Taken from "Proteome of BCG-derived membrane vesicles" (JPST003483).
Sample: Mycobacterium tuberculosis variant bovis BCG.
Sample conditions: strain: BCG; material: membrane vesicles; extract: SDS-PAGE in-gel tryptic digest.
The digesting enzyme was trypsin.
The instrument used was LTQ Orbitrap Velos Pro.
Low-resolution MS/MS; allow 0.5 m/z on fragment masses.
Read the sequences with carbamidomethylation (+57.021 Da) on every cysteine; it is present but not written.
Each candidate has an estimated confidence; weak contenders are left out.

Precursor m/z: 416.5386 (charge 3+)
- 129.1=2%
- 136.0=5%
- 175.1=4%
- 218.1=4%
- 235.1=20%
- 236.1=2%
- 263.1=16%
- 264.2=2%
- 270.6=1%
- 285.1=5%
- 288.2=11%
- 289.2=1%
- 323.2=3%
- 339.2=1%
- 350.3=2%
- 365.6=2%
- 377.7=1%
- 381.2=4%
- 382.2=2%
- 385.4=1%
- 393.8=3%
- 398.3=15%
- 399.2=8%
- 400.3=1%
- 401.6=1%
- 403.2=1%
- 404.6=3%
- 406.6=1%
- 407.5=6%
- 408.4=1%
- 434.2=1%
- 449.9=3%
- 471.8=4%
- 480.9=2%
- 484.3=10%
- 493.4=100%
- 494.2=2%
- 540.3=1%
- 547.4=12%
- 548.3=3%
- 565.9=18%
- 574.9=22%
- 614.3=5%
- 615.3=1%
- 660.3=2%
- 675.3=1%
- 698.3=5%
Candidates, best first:
  VYSATADHDIR (prob. 0.99)
Modifications: none | Theoretical neutral mass: 1246.5942 Da | Mass error: -0.2 ppm | Share of listed intensity explained: 66% | Protein: Non-homologous end joining protein Ku (mku, P9WKD9) | Residues whose order the peaks leave open: A4-D9
What each peak is: imm Y 136.0, y1 175.1, a2 235.1, b2 263.1, y2 288.2, y8²⁺ 449.9, b9-H2O²⁺ 471.8, y9-H2O²⁺ 484.3, y9²⁺ 493.4, y10-H2O²⁺ 565.9, y10²⁺ 574.9